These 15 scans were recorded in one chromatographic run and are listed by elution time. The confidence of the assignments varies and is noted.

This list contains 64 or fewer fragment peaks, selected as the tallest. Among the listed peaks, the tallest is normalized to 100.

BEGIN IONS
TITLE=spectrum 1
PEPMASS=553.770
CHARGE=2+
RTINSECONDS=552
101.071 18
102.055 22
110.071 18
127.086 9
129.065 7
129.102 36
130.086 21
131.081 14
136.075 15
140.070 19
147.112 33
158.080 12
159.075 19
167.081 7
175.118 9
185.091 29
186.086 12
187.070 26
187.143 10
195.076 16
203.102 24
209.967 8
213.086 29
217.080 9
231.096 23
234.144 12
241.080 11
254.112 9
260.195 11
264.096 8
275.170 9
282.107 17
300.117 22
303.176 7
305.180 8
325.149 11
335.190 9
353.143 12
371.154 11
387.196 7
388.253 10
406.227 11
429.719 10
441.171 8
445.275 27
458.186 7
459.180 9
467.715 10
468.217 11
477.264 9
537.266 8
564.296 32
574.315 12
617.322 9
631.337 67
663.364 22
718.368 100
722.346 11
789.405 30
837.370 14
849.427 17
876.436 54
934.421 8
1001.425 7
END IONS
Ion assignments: 147.11: y1 +K, 260.20: y2 +I, 388.25: y4 +GA, 445.28: y5 +G, 574.32: y6 +E, 631.34: y7 +G, 718.37: y8 +S, 789.41: y9 +A, 876.44: y10 +S, 231.10: b2 +ET, 129.10: y1-H2O, 130.09: y1-NH3, 429.72: y10-H2O++, 213.09: b2-H2O, 300.12: b3-H2O, 371.15: b4-H2O, 458.19: b5-H2O, 102.06: a1, 203.10: a2, 101.07: internal GA-CO, 129.07: internal GA, 131.08: internal SA-CO, 159.08: internal SA, 186.09: internal GGA, 187.07: internal GE
Top candidate: ETSASGEGGAIK
Conf.: 99%
Explained intensity: 58%; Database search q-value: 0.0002; Observed mass: 1105.525 Da

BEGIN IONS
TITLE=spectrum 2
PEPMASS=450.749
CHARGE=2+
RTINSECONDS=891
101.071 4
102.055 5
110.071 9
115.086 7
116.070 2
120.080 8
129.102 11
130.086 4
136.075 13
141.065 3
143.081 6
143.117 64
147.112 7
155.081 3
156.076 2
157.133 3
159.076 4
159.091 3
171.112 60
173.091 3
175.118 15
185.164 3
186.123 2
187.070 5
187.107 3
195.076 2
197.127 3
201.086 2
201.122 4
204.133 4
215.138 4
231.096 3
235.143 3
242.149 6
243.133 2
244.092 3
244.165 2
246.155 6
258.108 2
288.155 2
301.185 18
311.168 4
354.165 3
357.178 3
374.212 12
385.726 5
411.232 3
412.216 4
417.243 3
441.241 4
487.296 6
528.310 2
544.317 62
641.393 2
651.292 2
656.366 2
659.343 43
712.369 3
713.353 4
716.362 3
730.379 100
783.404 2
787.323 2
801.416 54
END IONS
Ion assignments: 175.12: y1 +R, 246.16: y2 +A, 374.21: y3 +Q, 487.30: y4 +L, 544.32: y5 +G, 659.34: y6 +D, 730.38: y7 +A, 801.42: y8 +A, 171.11: b2 +VA, 242.15: b3 +A, 357.18: b4 +D, 712.37: y7-H2O, 713.35: y7-NH3, 783.40: y8-H2O, 143.12: a2, 115.09: internal AA-CO, 143.08: internal AA, 159.08: internal AD-CO, 187.07: internal AD, 244.09: internal ADG, 258.11: internal AAD, 101.07: immonium Q
Top candidate: VAADGLQAR
Conf.: 99%
Explained intensity: 73%; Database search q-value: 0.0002; Observed mass: 899.483 Da

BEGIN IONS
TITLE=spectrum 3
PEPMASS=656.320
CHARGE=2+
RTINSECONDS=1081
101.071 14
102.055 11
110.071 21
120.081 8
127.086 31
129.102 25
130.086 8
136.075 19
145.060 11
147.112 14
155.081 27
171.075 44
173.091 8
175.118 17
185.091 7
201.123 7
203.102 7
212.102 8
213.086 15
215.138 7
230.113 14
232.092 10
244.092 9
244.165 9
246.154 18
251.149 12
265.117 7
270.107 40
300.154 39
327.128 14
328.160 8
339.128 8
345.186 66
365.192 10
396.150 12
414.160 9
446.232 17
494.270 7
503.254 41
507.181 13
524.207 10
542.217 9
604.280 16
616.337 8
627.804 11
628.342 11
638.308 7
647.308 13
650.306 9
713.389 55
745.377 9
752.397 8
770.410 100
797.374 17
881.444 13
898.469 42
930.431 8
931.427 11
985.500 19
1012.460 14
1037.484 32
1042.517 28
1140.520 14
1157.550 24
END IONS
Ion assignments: 175.12: y1 +R, 345.19: y3 +P(ox)G, 446.23: y4 +T, 503.25: y5 +G, 616.34: y6 +L, 713.39: y7 +P, 770.41: y8 +G, 898.47: y9 +Q, 985.50: y10 +S, 1042.52: y11 +G, 1157.55: y12 +D, 627.80: y13++ +P, 155.08: b2 +GP, 270.11: b3 +D, 327.13: b4 +G, 414.16: b5 +S, 542.22: b6 +Q, 328.16: y3-NH3, 752.40: y8-H2O, 881.44: y9-NH3, 1140.52: y12-NH3, 396.15: b5-H2O, 524.21: b6-H2O, 127.09: a2, 647.31: p-H2O++, 145.06: internal GS, 171.08: internal P(ox)G, 185.09: internal PD-CO, 213.09: internal PD, 101.07: immonium Q
Top candidate: GPDGSQGPLGTP(ox)GR
Conf.: 75%
Observed mass: 1310.625 Da

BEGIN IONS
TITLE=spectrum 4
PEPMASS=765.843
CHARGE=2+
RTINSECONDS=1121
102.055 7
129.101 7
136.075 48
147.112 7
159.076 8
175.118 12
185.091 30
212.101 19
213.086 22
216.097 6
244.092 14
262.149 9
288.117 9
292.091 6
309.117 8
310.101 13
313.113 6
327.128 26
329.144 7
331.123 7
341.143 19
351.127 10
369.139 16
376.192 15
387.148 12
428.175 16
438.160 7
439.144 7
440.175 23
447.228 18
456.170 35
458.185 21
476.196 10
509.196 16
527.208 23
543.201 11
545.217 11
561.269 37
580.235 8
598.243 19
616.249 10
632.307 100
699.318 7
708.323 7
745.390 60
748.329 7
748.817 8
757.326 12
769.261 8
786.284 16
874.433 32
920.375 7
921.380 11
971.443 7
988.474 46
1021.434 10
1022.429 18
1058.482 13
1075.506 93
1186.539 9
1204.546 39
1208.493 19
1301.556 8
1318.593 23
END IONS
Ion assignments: 175.12: y1 +R, 262.15: y2 +S, 376.19: y3 +N, 447.23: y4 +A, 561.27: y5 +N, 632.31: y6 +A, 745.39: y7 +I, 874.43: y8 +E, 988.47: y9 +N, 1075.51: y10 +S, 1204.55: y11 +E, 1318.59: y12 +N, 708.32: y13++ +P, 213.09: b2 +DP, 327.13: b3 +N, 456.17: b4 +E, 543.20: b5 +S, 786.28: b7 +NE, 971.44: y9-NH3, 1058.48: y10-NH3, 1186.54: y11-H2O, 1301.56: y12-NH3, 699.32: y13-H2O++, 309.12: b3-H2O, 310.10: b3-NH3, 438.16: b4-H2O, 439.14: b4-NH3, 769.26: b7-NH3, 185.09: a2, 428.18: a4, 757.33: p-NH3++, 212.10: internal PN, 216.10: internal NE-CO, 244.09: internal NE, 313.11: internal NES-H2O, 331.12: internal NES, 341.14: internal PNE, 102.06: immonium E
Top candidate: DPNESNEIANANSR
Conf.: 99%
Explained intensity: 70%; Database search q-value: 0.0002; Observed mass: 1529.671 Da

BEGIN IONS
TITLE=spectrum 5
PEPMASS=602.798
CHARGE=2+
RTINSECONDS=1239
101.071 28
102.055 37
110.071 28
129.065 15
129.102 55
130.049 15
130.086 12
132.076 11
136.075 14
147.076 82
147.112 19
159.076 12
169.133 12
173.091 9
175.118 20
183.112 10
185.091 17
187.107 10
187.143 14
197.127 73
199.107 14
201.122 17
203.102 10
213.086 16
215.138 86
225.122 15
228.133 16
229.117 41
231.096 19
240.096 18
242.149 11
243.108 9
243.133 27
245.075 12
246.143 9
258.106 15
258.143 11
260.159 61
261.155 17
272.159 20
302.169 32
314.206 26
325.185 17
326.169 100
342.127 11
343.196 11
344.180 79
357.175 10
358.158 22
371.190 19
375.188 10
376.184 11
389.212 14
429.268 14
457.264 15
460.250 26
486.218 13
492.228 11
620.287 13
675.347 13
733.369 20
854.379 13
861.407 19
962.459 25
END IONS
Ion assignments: 147.11: y1 +K, 261.16: y3 +GG, 389.21: y5 +GA, 460.25: y6 +A, 243.13: b2 +EL, 344.18: b3 +T, 129.10: y1-H2O, 130.09: y1-NH3, 187.11: y2-NH3, 225.12: b2-H2O, 326.17: b3-H2O, 854.38: b9-H2O, 102.06: a1, 215.14: a2, 228.13: internal VAG, 243.11: internal GAGG, 272.16: internal LTG
Top candidate: ELTGEDVAGAGGK isolated at M+1
Conf.: 99%
Explained intensity: 37%; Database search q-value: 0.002; Observed mass: 1203.581 Da (M+1 peak)

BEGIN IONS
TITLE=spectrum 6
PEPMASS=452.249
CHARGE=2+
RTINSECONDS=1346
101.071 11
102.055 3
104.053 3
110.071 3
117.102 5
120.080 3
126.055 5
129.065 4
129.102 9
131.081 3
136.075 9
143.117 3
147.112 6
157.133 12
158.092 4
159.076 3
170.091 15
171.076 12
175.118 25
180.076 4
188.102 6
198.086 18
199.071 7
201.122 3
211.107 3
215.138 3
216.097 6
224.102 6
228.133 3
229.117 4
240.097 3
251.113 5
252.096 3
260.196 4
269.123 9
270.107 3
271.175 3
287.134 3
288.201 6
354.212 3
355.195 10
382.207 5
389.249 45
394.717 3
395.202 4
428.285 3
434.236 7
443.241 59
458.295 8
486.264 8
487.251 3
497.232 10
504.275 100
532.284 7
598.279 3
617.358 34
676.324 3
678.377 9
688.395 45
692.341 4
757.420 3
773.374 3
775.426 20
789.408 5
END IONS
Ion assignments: 175.12: y1 +R, 288.20: y2 +L, 389.25: y3 +T, 504.28: y4 +D, 617.36: y5 +I, 688.40: y6 +A, 775.43: y7 +S, 216.10: b2 +QS, 287.13: b3 +A, 158.09: y1-NH3, 271.18: y2-NH3, 486.26: y4-H2O, 487.25: y4-NH3, 757.42: y7-H2O, 198.09: b2-H2O, 199.07: b2-NH3, 269.12: b3-H2O, 270.11: b3-NH3, 382.21: b4-H2O, 497.23: b5-H2O, 598.28: b6-H2O, 101.07: a1, 188.10: a2, 443.24: p-H2O++, 131.08: internal SA-CO, 159.08: internal SA, 201.12: internal ID-CO, 215.14: internal TL, 229.12: internal ID
Top candidate: QSAIDTLR
Conf.: 99%
Explained intensity: 70%; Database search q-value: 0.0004; Observed mass: 902.483 Da

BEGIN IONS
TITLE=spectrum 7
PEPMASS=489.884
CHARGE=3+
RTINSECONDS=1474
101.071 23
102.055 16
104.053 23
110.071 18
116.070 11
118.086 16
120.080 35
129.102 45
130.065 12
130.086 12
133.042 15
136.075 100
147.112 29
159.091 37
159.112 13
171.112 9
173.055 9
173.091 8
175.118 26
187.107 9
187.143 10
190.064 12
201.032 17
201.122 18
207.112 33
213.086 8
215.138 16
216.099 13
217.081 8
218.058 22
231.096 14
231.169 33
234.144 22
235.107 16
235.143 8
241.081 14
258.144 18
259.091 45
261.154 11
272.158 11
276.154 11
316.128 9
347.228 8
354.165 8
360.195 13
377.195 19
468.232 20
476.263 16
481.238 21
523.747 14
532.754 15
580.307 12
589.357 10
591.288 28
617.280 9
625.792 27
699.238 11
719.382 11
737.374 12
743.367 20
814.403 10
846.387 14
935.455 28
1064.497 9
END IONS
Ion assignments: 175.12: y1 +R, 377.20: y3 +AM, 476.26: y4 +V, 591.29: y5 +D, 719.38: y6 +K, 360.20: y6++, 935.46: y8 +SE, 468.23: y8++, 1064.50: y9 +E, 532.75: y9++, 625.79: y10++ +W, 218.06: b2 +GC(cam), 523.75: y9-H2O++, 617.28: y10-NH3++, 190.06: a2, 102.06: immonium E, 104.05: immonium M, 133.04: immonium C(cam), 159.09: immonium W
Top candidate: GC(cam)WESEKDVAMR
Conf.: 99%
Explained intensity: 31%; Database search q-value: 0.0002; Observed mass: 1466.630 Da

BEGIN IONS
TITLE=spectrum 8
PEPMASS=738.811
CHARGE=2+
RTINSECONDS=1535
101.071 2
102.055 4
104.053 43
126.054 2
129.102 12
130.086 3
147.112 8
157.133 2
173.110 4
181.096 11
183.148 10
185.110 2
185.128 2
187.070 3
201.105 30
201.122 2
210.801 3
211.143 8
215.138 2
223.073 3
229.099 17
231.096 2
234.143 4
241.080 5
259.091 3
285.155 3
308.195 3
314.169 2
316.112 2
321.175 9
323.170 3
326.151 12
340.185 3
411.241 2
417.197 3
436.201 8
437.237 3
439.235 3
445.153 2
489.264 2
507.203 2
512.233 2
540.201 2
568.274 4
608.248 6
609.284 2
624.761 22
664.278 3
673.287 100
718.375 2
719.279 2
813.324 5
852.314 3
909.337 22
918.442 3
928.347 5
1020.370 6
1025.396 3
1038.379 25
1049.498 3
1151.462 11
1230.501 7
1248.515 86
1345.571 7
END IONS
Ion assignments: 147.11: y1 +K, 234.14: y2 +S, 321.18: y3 +S, 436.20: y4 +D, 608.25: y6 +GD, 852.31: y8 +DE, 909.34: y9 +G, 1038.38: y10 +E, 1151.46: y11 +L, 1248.52: y12 +P, 624.76: y12++, 1345.57: y13 +P, 673.29: y13++, 229.10: b2 +MP, 326.15: b3 +P, 439.24: b4 +L, 568.27: b5 +E, 129.10: y1-H2O, 130.09: y1-NH3, 719.28: y7-H2O, 1020.37: y10-H2O, 1230.50: y12-H2O, 664.28: y13-H2O++, 201.11: a2, 411.24: a4, 183.15: internal PL-CO, 187.07: internal EG, 211.14: internal PL, 308.20: internal PPL, 340.19: internal PLE, 437.24: internal PPLE, 512.23: internal PLEGD, 609.28: internal PPLEGD, 102.06: immonium E, 104.05: immonium M
Top candidate: MPPLEGDEGDDSSK
Conf.: 99%
Explained intensity: 85%; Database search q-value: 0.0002; Observed mass: 1475.607 Da

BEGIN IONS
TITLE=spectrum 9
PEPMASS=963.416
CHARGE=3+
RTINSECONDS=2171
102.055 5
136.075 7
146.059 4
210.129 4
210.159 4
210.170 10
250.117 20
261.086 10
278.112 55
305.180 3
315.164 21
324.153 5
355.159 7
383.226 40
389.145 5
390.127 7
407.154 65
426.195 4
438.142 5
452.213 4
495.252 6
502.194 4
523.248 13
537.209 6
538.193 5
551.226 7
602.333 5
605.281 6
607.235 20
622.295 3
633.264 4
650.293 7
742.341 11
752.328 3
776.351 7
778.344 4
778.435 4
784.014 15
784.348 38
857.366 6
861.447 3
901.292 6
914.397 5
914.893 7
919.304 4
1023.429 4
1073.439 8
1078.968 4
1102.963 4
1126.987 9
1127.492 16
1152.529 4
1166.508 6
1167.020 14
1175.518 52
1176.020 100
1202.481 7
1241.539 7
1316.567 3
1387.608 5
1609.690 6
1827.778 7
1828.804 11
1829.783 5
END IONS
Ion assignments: 305.18: y3 +GTK, 605.28: y6 +GNE, 742.34: y7 +H, 857.37: y8 +D, 1073.44: y10 +SE, 1202.48: y11 +E, 1827.78: y17, 914.40: y17++, 1126.99: y21++, 1175.52: y22++ +P, 278.11: b2 +NY, 407.15: b3 +E, 538.19: b4 +M, 1166.51: y22-H2O++, 261.09: b2-NH3, 389.15: b3-H2O, 390.13: b3-NH3, 250.12: a2, 324.15: internal PPE, 355.16: internal PEQ, 426.20: internal PEQA, 452.21: internal PPEQ, 523.25: internal PPEQA, 102.06: immonium E, 136.08: immonium Y, 914.89: y17++ isotope, 1127.49: y21++ isotope, 1167.02: y22-H2O++ isotope, 1176.02: y22++ isotope
Top candidate: NYEMPPEQAPTNEALESEDHGNEGTK isolated at M+1
Conf.: 70%
Lower-ranked matches: NYEMPPEQ(deam)APTNEALESEDHGNEGTK (prob. 10%)
Observed mass: 2887.226 Da (M+1 peak)

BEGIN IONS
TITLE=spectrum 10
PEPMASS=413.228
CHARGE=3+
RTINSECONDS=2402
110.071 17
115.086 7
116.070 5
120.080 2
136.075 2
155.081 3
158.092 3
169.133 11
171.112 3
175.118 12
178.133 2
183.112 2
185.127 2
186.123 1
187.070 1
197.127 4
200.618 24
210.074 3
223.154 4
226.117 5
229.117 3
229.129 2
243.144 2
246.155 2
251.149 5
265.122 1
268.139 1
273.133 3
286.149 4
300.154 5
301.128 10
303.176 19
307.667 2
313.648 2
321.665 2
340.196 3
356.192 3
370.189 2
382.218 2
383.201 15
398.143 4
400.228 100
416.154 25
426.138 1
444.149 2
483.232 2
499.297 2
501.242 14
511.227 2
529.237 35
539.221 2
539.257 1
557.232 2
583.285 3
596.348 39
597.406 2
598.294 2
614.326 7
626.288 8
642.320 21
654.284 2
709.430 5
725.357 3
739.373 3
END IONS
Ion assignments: 175.12: y1 +R, 246.16: y2 +A, 303.18: y3 +G, 400.23: y4 +P, 200.62: y4++, 499.30: y5 +V, 596.35: y6 +P, 709.43: y7 +I, 229.12: b2 +ID, 529.24: b4 +YH, 265.12: b4++, 642.32: b5 +I, 321.67: b5++, 739.37: b6 +P, 370.19: b6++, 158.09: y1-NH3, 229.13: y2-NH3, 286.15: y3-NH3, 382.22: y4-H2O, 383.20: y4-NH3, 511.23: b4-H2O, 501.24: a4, 614.33: a5, 155.08: internal PG, 169.13: internal PV-CO, 197.13: internal PV, 223.15: internal HI-CO, 226.12: internal PGA, 251.15: internal HI, 273.13: internal YH-CO, 301.13: internal YH, 416.15: internal DYH, 110.07: immonium H, 136.08: immonium Y
Top candidate: IDYHIPVPGAR
Conf.: 99%
Explained intensity: 84%; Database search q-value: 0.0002; Observed mass: 1236.662 Da

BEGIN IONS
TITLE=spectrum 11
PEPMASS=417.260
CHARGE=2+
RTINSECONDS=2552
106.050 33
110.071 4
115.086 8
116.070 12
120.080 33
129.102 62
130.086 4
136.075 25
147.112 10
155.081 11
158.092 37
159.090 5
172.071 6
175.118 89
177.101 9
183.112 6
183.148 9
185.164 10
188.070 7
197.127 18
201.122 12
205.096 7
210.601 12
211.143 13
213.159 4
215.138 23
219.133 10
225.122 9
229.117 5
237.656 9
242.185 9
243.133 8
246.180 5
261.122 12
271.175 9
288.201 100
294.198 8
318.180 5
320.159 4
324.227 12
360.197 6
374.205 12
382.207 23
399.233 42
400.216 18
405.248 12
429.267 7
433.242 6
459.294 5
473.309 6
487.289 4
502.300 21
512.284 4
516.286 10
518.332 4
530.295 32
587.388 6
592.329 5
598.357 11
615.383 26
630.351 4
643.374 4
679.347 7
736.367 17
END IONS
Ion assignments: 106.05: y1 +S, 219.13: y2 +L, 429.27: y4 +PL, 592.33: y5 +Y, 242.19: b2 +LK, 405.25: b3 +Y, 502.30: b4 +P, 615.38: b5 +L, 201.12: y2-H2O, 598.36: b5-NH3, 587.39: a5, 136.08: immonium Y
Top candidate: LKYPLLS
Conf.: 95%
Explained intensity: 18%; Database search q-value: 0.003; Observed mass: 832.505 Da

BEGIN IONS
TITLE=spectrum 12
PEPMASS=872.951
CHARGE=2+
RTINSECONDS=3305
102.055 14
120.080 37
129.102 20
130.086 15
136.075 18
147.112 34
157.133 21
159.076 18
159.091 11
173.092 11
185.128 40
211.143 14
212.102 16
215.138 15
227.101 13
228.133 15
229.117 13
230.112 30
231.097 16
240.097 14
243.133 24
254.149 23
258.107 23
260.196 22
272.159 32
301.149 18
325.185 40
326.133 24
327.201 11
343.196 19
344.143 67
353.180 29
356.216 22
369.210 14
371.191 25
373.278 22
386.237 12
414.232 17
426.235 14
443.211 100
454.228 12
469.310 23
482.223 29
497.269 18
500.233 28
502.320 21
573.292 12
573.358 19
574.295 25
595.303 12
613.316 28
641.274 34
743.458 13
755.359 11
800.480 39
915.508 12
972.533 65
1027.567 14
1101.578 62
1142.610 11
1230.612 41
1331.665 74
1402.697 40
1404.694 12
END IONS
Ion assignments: 147.11: y1 +K, 260.20: y2 +L, 373.28: y3 +I, 573.36: y5 +GE(me), 743.46: y7 +GL, 800.48: y8 +G, 915.51: y9 +D, 972.53: y10 +G, 1101.58: y11 +E, 1230.61: y12 +E, 1331.67: y13 +T, 1402.70: y14 +A, 185.13: b2 +LA, 272.16: b3 +S, 343.20: b4 +A, 414.23: b5 +A, 129.10: y1-H2O, 130.09: y1-NH3, 254.15: b3-H2O, 325.19: b4-H2O, 497.27: b6-H2O, 755.36: b8-H2O, 157.13: a2, 386.24: a5, 159.08: internal AS, 173.09: internal AT, 212.10: internal ASA-H2O, 228.13: internal GGL, 230.11: internal ASA, 231.10: internal TE, 301.15: internal ASAA, 371.19: internal GLGE(me), 102.06: immonium E
Top candidate: LASAATEEGDGGLGE(me)ILK
Conf.: 80%
Observed mass: 1743.887 Da

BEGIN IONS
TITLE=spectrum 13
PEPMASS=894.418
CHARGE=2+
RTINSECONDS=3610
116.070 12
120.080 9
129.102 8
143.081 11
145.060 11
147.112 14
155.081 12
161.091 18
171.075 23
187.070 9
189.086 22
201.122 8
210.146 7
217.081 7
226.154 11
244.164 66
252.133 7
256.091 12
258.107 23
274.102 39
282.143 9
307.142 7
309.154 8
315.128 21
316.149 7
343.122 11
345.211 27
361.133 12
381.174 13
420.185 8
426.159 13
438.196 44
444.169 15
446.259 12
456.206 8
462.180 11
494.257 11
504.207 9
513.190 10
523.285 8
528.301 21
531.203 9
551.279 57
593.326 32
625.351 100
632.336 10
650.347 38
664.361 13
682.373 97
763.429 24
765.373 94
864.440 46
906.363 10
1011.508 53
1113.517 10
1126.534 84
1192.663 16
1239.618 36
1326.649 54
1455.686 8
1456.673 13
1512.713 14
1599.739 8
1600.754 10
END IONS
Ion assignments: 147.11: y1 +K, 244.16: y2 +P, 345.21: y3 +T, 446.26: y4 +T, 593.33: y5 +F, 765.37: y7 +GD, 864.44: y8 +V, 1011.51: y9 +F, 1126.53: y10 +D, 1239.62: y11 +L, 1326.65: y12 +S, 1455.69: y13 +E, 1512.71: y14 +G, 1599.74: y15 +S, 189.09: b2 +ST, 462.18: b5 +SGE, 129.10: y1-H2O, 226.15: y2-H2O, 171.08: b2-H2O, 258.11: b3-H2O, 315.13: b4-H2O, 444.17: b5-H2O, 531.20: b6-H2O, 161.09: a2, 145.06: internal SG, 187.07: internal GE, 201.12: internal SL, 217.08: internal ES, 256.09: internal SGE-H2O, 274.10: internal SGE, 316.15: internal SLD, 361.13: internal SGES, 120.08: immonium F, 1600.75: y15 isotope
Top candidate: STSGESLDFVGDFTTPK
Conf.: 98%
Explained intensity: 57%; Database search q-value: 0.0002; Observed mass: 1786.821 Da

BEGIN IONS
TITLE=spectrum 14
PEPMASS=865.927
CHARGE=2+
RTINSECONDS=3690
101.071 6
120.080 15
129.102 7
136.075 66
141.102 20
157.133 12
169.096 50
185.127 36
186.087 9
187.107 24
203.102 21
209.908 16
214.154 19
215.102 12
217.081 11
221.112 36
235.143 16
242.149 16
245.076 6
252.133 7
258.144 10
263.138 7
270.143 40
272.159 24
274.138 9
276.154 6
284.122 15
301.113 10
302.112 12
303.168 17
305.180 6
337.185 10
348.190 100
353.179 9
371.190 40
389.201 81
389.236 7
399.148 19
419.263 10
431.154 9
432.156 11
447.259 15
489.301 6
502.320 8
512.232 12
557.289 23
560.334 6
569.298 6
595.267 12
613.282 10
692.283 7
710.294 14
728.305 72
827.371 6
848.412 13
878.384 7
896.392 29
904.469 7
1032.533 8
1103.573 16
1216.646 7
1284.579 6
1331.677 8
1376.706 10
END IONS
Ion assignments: 276.15: y2 +EK, 389.24: y3 +I, 502.32: y4 +L, 904.47: y7 +C(cam)EL, 1032.53: y8 +Q, 1103.57: y9 +A, 1216.65: y10 +L, 1331.68: y11 +D, 215.10: b2 +DV, 129.10: y1-H2O, 258.14: y2-H2O, 187.11: a2, 101.07: immonium Q
Top candidate: DVGQDLAQC(cam)ELLIEK
Conf.: 90%
Explained intensity: 11%; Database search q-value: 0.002; Observed mass: 1729.839 Da

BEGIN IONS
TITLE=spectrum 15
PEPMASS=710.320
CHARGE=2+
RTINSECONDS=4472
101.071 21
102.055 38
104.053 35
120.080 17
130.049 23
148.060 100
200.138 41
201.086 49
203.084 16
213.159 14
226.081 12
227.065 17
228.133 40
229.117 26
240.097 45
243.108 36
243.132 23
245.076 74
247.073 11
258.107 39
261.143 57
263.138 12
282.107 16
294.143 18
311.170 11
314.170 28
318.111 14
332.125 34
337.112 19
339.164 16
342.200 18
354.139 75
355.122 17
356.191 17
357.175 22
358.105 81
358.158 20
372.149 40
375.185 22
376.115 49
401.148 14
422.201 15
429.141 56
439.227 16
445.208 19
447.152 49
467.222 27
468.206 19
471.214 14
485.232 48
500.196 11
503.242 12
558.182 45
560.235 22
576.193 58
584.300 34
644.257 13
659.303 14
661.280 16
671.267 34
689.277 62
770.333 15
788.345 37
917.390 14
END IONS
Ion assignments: 148.06: y1 +E, 261.14: y2 +L, 375.19: y3 +N, 503.24: y4 +Q, 245.08: b2 +ED, 376.12: b3 +M, 447.15: b4 +A, 576.19: b5 +E, 689.28: b6 +L, 788.35: b7 +V, 917.39: b8 +E, 130.05: y1-H2O, 243.13: y2-H2O, 357.18: y3-H2O, 358.16: y3-NH3, 485.23: y4-H2O, 227.07: b2-H2O, 358.11: b3-H2O, 429.14: b4-H2O, 558.18: b5-H2O, 671.27: b6-H2O, 770.33: b7-H2O, 102.06: a1, 661.28: a6, 200.14: internal NL-CO, 201.09: internal AE, 203.08: internal MA, 213.16: internal LV, 228.13: internal NL, 229.12: internal VE, 240.10: internal EQ-H2O, 243.11: internal QN, 247.07: internal DM, 258.11: internal EQ, 314.17: internal AEL, 318.11: internal DMA, 332.13: internal MAE, 342.20: internal ELV, 354.14: internal EQN-H2O, 356.19: internal QNL, 372.15: internal EQN, 445.21: internal MAEL, 471.21: internal VEQN, 101.07: immonium Q, 104.05: immonium M
Top candidate: EDMAELVEQNLE
Conf.: 99%
Explained intensity: 83%; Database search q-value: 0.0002; Observed mass: 1418.625 Da

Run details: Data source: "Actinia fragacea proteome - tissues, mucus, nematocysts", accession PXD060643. Sample: Actinia fragacea. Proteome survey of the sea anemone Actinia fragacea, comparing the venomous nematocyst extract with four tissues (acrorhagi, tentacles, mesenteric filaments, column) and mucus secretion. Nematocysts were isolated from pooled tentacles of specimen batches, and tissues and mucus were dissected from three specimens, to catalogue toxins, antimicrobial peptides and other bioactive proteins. SDT lysis with sonication (tissues homogenised), FASP with trypsin digestion, C18 desalting; nano-LC-MS/MS on PepMap C18 column, Q Exactive HF, positive mode, data-dependent top-15 acquisition. Protease used: trypsin. Spectrometer: Q Exactive HF.